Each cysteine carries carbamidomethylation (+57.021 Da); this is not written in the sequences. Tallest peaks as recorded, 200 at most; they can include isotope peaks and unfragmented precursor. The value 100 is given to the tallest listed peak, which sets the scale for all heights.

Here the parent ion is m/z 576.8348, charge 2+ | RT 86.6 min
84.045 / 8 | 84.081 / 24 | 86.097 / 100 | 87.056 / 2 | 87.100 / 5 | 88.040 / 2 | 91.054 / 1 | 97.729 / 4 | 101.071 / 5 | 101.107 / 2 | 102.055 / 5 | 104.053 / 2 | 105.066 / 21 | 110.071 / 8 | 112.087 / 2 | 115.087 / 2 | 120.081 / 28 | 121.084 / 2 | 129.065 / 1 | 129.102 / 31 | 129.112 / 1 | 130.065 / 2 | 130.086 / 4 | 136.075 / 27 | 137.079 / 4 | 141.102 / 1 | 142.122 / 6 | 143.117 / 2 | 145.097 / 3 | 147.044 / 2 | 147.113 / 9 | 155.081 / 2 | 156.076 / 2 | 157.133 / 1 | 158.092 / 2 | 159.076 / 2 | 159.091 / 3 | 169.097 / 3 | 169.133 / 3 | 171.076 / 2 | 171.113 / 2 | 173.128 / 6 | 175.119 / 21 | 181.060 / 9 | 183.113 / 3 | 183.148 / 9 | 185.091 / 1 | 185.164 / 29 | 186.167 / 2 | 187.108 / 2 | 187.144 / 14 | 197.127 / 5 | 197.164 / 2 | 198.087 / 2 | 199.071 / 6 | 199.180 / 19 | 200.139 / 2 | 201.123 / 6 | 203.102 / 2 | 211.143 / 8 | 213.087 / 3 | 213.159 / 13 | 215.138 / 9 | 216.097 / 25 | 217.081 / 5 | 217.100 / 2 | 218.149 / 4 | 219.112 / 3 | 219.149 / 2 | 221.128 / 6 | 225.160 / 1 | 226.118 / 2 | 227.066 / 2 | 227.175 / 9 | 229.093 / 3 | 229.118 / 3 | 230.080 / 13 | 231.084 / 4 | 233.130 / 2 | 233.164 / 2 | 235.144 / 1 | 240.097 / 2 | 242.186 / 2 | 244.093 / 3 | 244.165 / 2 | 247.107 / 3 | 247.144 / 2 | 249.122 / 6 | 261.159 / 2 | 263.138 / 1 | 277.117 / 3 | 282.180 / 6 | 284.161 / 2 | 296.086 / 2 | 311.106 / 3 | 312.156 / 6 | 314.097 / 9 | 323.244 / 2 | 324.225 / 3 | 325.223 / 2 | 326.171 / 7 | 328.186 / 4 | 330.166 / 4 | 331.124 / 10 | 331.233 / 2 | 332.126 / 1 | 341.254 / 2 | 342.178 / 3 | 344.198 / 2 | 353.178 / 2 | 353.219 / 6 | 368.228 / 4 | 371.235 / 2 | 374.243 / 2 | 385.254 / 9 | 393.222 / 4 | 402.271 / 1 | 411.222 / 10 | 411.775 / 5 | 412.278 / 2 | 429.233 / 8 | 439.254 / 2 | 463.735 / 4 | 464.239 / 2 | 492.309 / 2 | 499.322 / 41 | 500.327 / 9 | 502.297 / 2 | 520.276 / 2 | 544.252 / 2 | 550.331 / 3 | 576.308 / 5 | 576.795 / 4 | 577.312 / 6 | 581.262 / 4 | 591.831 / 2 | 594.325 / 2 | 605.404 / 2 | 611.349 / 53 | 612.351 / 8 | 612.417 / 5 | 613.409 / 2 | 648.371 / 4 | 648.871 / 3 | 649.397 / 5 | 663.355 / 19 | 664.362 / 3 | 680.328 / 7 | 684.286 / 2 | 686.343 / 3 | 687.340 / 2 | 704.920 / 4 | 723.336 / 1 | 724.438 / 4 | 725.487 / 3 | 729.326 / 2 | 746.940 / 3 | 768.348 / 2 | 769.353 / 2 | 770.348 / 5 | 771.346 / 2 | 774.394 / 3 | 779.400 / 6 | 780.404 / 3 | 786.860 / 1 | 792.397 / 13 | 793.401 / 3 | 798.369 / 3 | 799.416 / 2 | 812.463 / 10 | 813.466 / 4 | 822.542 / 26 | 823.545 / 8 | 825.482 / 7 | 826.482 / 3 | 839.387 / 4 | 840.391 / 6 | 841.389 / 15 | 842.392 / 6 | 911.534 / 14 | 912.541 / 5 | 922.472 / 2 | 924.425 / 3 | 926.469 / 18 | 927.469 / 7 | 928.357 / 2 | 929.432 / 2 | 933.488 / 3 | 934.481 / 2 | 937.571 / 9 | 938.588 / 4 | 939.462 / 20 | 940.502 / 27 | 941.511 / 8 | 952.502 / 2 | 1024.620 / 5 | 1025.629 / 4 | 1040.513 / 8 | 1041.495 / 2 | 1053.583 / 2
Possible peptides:
1. SQDPIIPALAK: 99%
Chemical formula: C52H89N13O16
Precursor error: +0.0 ppm
Matched intensity: 31%
Bond coverage: 8 of 10
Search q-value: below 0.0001
Fragment ions: {"84.045": "immonium Q-NH3", "84.081": "immonium K-NH3", "86.097": "immonium L/I", "87.100": "immonium L/I iso1", "88.040": "immonium D", "101.071": "immonium Q", "101.107": "immonium K", "129.102": "y1-H2O", "130.086": "y1-NH3", "147.113": "y1", "198.087": "b2-H2O", "199.071": "b2-NH3", "200.139": "y2-H2O", "201.123": "y2-NH3", "216.097": "b2", "217.100": "b2 iso1", "218.149": "y2", "282.180": "internal-IPA", "314.097": "b3-NH3", "324.225": "internal-PII", "326.171": "internal-DPI", "331.124": "b3", "331.233": "y3", "332.126": "b3 iso1", "353.219": "internal-PALA", "402.271": "y4", "411.775": "y8++", "412.278": "y8++ iso1", "439.254": "internal-DPII", "499.322": "y5", "500.327": "y5 iso1", "605.404": "internal-PIIPAL", "725.487": "y7", "822.542": "y8", "823.545": "y8 iso1", "937.571": "y9"}

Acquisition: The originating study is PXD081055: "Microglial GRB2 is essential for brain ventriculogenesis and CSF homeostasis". The origin of the sample is Mus musculus. Sample conditions: material: whole brain; genotype: wild type (Grb2 fl/fl control). For digestion, trypsin was used. Fragment spectra were generated by HCD and measured on Q Exactive Plus.